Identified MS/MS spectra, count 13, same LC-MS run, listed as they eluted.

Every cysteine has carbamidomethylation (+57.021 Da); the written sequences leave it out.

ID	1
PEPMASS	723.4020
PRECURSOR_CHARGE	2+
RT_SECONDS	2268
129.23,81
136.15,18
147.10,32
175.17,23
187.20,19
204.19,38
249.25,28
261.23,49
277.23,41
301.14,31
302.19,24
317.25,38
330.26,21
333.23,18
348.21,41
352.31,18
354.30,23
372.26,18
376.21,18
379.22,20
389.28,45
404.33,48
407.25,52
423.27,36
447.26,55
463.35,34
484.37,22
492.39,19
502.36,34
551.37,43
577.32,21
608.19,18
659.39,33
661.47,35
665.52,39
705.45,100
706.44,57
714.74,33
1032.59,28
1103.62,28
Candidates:
#1 KTIASNAVTINGEK (prob. 98%)
Formula: C61H108N18O22 | Theoretical neutral mass: 1444.7886 Da | Precursor mass error: +0.6 ppm | Intensity explained: 26% | Observed mass: 1444.789 Da
What each peak is: 129.23 y1-H2O | 147.10 y1 | 333.23 y3 | 447.26 y4 | 484.37 b5-NH3 | 659.39 y13²⁺ | 661.47 y6 | 714.74 p-H2O²⁺ | 1032.59 y10 | 1103.62 y11

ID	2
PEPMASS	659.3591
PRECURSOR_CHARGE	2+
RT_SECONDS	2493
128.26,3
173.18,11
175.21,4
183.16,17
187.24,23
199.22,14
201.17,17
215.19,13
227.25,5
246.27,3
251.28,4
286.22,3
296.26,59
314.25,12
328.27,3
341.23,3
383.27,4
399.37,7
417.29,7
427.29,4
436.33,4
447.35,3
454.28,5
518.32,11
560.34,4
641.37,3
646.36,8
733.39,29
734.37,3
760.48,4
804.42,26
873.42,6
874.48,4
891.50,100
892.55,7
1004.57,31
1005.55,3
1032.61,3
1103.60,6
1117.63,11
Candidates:
#1 VTLISASQTGNAR (prob. 99%)
Formula: C54H96N18O20 | Theoretical neutral mass: 1316.7048 Da | Precursor mass error: -0.9 ppm | Intensity explained: 78% | Observed mass: 1316.704 Da
What each peak is: 173.18 a2 | 175.21 y1 | 183.16 b2-H2O | 201.17 b2 | 246.27 y2 | 286.22 a3 | 296.26 b3-H2O | 314.25 b3 | 399.37 a4 | 417.29 y4 | 427.29 b4 | 518.32 y5 | 646.36 y6 | 733.39 y7 | 734.37 y7 isotope | 804.42 y8 | 873.42 y9-H2O | 891.50 y9 | 892.55 y9 isotope | 1004.57 y10 | 1005.55 y10 isotope | 1117.63 y11

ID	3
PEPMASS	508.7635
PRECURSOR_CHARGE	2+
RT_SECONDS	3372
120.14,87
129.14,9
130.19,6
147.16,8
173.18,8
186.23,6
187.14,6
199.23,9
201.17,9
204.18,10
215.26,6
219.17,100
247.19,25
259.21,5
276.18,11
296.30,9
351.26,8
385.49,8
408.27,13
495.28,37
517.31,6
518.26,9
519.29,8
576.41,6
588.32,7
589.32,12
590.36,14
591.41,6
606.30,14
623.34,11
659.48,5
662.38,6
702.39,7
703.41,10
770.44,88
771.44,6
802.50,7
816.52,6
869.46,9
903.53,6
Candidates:
#1 FVFQSGFGK (prob. 99%)
Formula: C50H69N11O12 | Theoretical neutral mass: 1015.5127 Da | Precursor mass error: -0.3 ppm | Intensity explained: 56% | Observed mass: 1015.512 Da
What each peak is: 129.14 y1-H2O | 147.16 y1 | 186.23 y2-H2O | 187.14 y2-NH3 | 204.18 y2 | 219.17 a2 | 247.19 b2 | 351.26 y3 | 408.27 y4 | 495.28 y5 | 606.30 y6-NH3 | 623.34 y6 | 770.44 y7 | 771.44 y7 isotope | 869.46 y8

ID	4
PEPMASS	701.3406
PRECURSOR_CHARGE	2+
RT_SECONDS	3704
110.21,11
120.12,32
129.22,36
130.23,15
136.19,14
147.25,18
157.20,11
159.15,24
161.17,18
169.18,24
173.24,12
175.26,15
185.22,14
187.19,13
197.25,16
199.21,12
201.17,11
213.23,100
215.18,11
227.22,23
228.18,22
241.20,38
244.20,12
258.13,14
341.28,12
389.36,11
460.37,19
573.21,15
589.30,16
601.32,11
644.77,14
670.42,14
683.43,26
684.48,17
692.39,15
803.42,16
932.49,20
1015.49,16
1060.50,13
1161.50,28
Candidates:
#1 LNIEEESSPEIAA (prob. 90%)
Formula: C59H96N14O25 | Theoretical neutral mass: 1400.6671 Da | Precursor mass error: -0.3 ppm | Intensity explained: 10% | Observed mass: 1400.667 Da
What each peak is: 161.17 y2 | 341.28 b3 | 692.39 p-H2O²⁺ | 803.42 y8 | 932.49 y9

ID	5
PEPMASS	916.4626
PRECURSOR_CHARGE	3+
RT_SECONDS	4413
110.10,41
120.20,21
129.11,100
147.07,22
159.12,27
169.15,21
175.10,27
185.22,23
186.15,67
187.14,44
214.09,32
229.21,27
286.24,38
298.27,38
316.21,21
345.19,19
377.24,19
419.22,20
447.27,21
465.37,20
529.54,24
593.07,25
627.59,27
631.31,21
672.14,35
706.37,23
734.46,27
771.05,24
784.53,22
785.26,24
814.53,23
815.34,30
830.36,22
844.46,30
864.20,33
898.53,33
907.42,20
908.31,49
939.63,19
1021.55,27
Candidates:
#1 NVKPVHQMLHSVGLDALATANDM[+15.9949]NR (prob. 90%)
Formula: C115H191N37O37S2 | Theoretical neutral mass: 2746.3643 Da | Precursor mass error: +0.6 ppm | Intensity explained: 31% | Observed mass: 2746.366 Da
What each peak is: 110.10 Imm-H | 175.10 y1 | 186.15 a2 | 214.09 b2 | 419.22 y7²⁺ or y3-NH3 | 593.07 b10²⁺ | 771.05 b14²⁺ | 864.20 b16²⁺ | 907.42 y17²⁺ | 908.31 y8 | 1021.55 y9

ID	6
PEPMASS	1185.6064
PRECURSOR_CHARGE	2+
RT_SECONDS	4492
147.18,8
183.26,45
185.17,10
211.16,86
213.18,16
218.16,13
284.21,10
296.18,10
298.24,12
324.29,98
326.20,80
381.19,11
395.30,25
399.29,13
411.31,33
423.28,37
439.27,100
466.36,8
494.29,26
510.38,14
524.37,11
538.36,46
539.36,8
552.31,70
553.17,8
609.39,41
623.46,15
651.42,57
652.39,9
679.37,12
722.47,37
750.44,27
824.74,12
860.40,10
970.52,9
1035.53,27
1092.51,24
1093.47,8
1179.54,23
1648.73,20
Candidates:
#1 IDPIIVAPDGSLSGPGMACTTVAK (prob. 98%)
Formula: C102H172N26O34S2 | Theoretical neutral mass: 2369.1971 Da | Precursor mass error: +0.5 ppm | Intensity explained: 61% | Observed mass: 2369.198 Da
What each peak is: 147.18 y1 | 211.16 b2-H2O | 218.16 y2 | 298.24 a3 | 326.20 b3 | 411.31 a4 | 439.27 b4 | 524.37 a5 | 552.31 b5 | 553.17 b5 isotope | 623.46 a6 | 651.42 b6 | 652.39 b6 isotope | 679.37 y6 | 722.47 b7 | 750.44 y7 | 860.40 y18²⁺ | 1035.53 y10 | 1092.51 y11 | 1093.47 y11 isotope | 1179.54 y12 | 1648.73 y17

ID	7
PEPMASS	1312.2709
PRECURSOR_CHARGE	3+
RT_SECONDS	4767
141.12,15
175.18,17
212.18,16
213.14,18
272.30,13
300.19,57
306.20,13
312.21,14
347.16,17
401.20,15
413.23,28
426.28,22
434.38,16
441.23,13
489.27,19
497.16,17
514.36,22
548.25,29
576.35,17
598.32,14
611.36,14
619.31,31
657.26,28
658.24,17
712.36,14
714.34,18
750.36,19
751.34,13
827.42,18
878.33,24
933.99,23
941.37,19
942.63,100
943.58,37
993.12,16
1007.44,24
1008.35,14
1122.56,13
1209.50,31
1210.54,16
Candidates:
#1 LWLTPSQQTDGINPDVNATPGGYNSVSDEQMANQMR (prob. 90%)
Formula: C165H256N48O60S2 | Theoretical neutral mass: 3933.7898 Da | Precursor mass error: +0.3 ppm | Intensity explained: 51% | Protein's organism: Salmonella phage | Observed mass: 3933.791 Da
What each peak is: 175.18 y1 | 300.19 b2 | 306.20 y2 | 413.23 b3 | 514.36 b4 | 548.25 y4 | 611.36 b5 | 619.31 y5 | 750.36 y6 | 878.33 y7 | 942.63 y17²⁺ | 993.12 y18²⁺ | 1007.44 y8 | 1008.35 y8 isotope | 1122.56 y9 | 1209.50 y10

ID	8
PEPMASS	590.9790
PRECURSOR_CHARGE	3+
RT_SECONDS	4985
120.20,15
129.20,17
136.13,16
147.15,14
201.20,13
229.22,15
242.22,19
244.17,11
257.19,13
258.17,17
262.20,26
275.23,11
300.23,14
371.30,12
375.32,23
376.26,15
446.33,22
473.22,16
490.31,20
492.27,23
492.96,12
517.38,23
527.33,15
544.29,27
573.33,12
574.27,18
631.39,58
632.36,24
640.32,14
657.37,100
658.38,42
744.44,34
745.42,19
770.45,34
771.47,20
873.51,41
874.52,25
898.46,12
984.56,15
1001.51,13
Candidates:
#1 KDNDALLQEINAALDK (prob. 99%)
Formula: C75H127N21O28 | Theoretical neutral mass: 1769.9159 Da | Precursor mass error: -0.4 ppm | Intensity explained: 75% | Observed mass: 1769.915 Da
What each peak is: 129.20 y1-H2O | 147.15 y1 | 244.17 b2 | 262.20 y2 | 375.32 y3 | 446.33 y4 | 473.22 b4 | 492.27 y9-H2O²⁺ | 517.38 y5 | 527.33 b5-NH3 | 544.29 b5 | 631.39 y6 | 632.36 y6 isotope | 640.32 b6-NH3 | 657.37 b6 | 658.38 b6 isotope | 744.44 y7 | 745.42 y7 isotope | 770.45 b7 | 771.47 b7 isotope | 873.51 y8 | 874.52 y8 isotope | 898.46 b8 | 984.56 y9-NH3 | 1001.51 y9

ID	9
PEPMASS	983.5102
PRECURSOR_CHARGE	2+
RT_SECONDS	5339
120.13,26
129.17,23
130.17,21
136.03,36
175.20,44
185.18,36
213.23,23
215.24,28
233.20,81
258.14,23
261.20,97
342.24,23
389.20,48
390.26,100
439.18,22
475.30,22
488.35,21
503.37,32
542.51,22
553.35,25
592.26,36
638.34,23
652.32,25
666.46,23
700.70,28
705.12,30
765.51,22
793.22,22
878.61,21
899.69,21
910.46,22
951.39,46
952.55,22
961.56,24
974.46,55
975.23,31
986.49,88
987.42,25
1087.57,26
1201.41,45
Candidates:
#1 FIEIYVNTPLAICEQR (prob. 99%)
Formula: C89H140N22O26S | Theoretical neutral mass: 1965.0030 Da | Precursor mass error: +1.5 ppm | Intensity explained: 53% | Observed mass: 1965.006 Da
What each peak is: 136.03 Imm-Y | 175.20 y1 | 233.20 a2 | 261.20 b2 | 390.26 b3 | 475.30 a4 | 503.37 b4 | 592.26 y4 | 638.34 a5 | 666.46 b5 | 765.51 b6 | 910.46 y15²⁺ | 974.46 p-H2O²⁺ | 986.49 y8 | 987.42 y8 isotope | 1087.57 y9

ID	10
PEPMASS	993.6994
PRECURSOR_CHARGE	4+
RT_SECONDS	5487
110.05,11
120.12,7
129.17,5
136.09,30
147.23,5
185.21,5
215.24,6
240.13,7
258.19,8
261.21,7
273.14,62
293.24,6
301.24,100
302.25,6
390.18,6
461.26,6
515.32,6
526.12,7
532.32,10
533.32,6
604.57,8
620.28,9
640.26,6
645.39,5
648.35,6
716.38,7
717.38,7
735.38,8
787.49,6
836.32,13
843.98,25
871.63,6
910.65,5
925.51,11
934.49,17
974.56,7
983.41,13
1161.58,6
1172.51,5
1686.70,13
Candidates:
#1 TGLFGQLEQYAYEQPSTPTGASAYNADQFTDSEQEK (prob. 90%)
Formula: C173H251N43O65 | Theoretical neutral mass: 3970.7657 Da | Precursor mass error: +0.7 ppm | Intensity explained: 25% | Protein's organism: Salmonella phage | Observed mass: 3970.768 Da
What each peak is: 120.12 Imm-F | 129.17 y1-H2O | 136.09 Imm-Y | 147.23 y1 | 258.19 y2-H2O or y4-H2O²⁺ | 515.32 y4-H2O | 620.28 y5 | 717.38 b7 | 735.38 y6 | 836.32 y7 | 974.56 b9 | 983.41 y8 | 1172.51 y22²⁺

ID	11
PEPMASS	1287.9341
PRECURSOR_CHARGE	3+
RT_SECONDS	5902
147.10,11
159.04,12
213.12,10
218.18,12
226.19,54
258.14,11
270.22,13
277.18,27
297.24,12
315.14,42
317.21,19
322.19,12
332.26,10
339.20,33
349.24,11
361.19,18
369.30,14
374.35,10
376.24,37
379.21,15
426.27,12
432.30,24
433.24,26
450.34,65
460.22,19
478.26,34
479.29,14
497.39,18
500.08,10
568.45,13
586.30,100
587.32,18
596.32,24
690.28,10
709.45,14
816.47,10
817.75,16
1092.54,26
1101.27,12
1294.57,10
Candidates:
#1 TGVGYPQLSAVIECADAAHGLGGMIVSDGGCTMPGDVAK (prob. 90%)
Formula: C162H261N45O56S4 | Theoretical neutral mass: 3860.7842 Da | Precursor mass error: -1.0 ppm | Intensity explained: 45% | Observed mass: 3860.780 Da
What each peak is: 147.10 y1 | 159.04 b2 | 218.18 y2 | 258.14 b3 | 297.24 b4-H2O | 315.14 b4 | 317.21 y3 | 432.30 y4 | 460.22 b5-H2O | 478.26 b5 | 479.29 b5 isotope | 586.30 y6 | 587.32 y6 isotope | 816.47 b8 | 1092.54 y11 | 1101.27 y23²⁺ | 1294.57 y13

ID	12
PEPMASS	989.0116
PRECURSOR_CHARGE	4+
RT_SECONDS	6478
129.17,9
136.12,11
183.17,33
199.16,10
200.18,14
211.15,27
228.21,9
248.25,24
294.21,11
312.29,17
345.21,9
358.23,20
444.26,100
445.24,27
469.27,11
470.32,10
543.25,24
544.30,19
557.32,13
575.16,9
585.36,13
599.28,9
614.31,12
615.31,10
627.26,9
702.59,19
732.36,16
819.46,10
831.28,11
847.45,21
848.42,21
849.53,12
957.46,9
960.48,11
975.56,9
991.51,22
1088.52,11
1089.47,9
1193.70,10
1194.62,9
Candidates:
#1 QVSGDESYLDAAPLAELHAPAGMILPITTGDYVIPVTK (prob. 90%)
Formula: C178H282N42O57S | Theoretical neutral mass: 3952.0180 Da | Precursor mass error: -0.2 ppm | Intensity explained: 58% | Observed mass: 3952.017 Da
What each peak is: 129.17 y1-H2O | 136.12 Imm-Y | 200.18 a2 | 211.15 b2-NH3 | 228.21 b2 | 248.25 y2 | 444.26 y4 | 445.24 y4 isotope | 469.27 b5-H2O | 557.32 y5 | 599.28 b6-NH3 | 702.59 y13²⁺ | 732.36 y21³⁺ | 819.46 y7 | 848.42 b8-H2O | 849.53 b8-H2O isotope | 975.56 b19-H2O²⁺ | 991.51 y9 | 1193.70 y11 | 1194.62 y11 isotope

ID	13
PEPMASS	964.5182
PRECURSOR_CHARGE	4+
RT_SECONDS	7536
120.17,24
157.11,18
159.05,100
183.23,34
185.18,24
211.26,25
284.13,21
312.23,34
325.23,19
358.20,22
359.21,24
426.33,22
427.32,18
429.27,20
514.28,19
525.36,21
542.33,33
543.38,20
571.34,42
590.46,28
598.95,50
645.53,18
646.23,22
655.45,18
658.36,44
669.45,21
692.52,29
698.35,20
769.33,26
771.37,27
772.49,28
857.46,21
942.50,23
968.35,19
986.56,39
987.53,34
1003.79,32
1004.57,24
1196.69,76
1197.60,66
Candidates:
#1 IAATNAISDIFAM[+15.9949]GGKPIM[+15.9949]AIAILGWPINTLSPDIAR (prob. 90%)
Formula: C174H284N44O50S2 | Theoretical neutral mass: 3854.0474 Da | Precursor mass error: -1.0 ppm | Intensity explained: 61% | Observed mass: 3854.044 Da
What each peak is: 120.17 Imm-F | 157.11 a2 or y1-H2O | 159.05 Imm-W | 185.18 b2 | 359.21 y3 | 429.27 b9²⁺ | 514.28 a6 | 525.36 b6-NH3 | 542.33 b6 | 571.34 y5 | 598.95 y11²⁺ | 655.45 b7 | 658.36 y6 | 771.37 y7 | 857.46 b9 | 942.50 a10 | 968.35 b19²⁺ | 986.56 y9 | 1003.79 b20²⁺ | 1196.69 y11 | 1197.60 y11 isotope

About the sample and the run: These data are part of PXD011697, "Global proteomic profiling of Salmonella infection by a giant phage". Sample origin: Salmonella phage SPN3US. For digestion, trypsin was used. Instrument used: Orbitrap Fusion Lumos. MS2 resolution: low (0.5 m/z tolerance).